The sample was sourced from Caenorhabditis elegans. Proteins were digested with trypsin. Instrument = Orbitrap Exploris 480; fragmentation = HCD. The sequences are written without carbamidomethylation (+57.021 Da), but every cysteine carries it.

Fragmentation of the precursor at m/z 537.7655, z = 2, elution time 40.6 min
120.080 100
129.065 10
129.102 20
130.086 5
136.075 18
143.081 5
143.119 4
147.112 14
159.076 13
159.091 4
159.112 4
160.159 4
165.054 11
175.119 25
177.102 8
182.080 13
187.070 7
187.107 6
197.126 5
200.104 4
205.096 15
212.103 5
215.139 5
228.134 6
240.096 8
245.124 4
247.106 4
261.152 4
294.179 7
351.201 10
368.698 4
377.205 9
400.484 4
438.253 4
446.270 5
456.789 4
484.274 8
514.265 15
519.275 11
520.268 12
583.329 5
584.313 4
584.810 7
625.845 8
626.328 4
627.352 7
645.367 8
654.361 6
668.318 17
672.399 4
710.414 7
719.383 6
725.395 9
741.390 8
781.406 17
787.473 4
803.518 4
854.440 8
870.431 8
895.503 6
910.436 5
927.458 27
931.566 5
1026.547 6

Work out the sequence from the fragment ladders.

The 2+ precursor at m/z 537.7655 corresponds to a neutral mass of 1073.516 Da.

From the C-terminus, the y series, with water plus one proton (19.018) as its origin:
y1 147.112: +128.094 = K
y2 294.179: +147.067 = F
y3 351.201: +57.022 = G
y4 514.265: +163.064 = Y
y5 627.352: +113.087 = L/I
y6 741.390: +114.038 = N
y7 870.431: +129.041 = E
y8 927.458: +57.027 = G
Between the last y ion and the whole peptide (MH+): 147.07 = F

The match is FGENLYGFK (calculated mass 1073.518 Da). The mass differences alone cannot distinguish L from I.

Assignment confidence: 0.99
Explained peaks:
120.080 imm. F
129.102 y1-H2O
130.086 y1-NH3
136.075 imm. Y
147.112 y1
159.076 GE-CO internal
177.102 a2
187.070 GE internal
205.096 b2
228.134 NL internal
294.179 y2
351.201 y3
514.265 y4
627.352 y5
741.390 y6
870.431 y7
910.436 y8-NH3
927.458 y8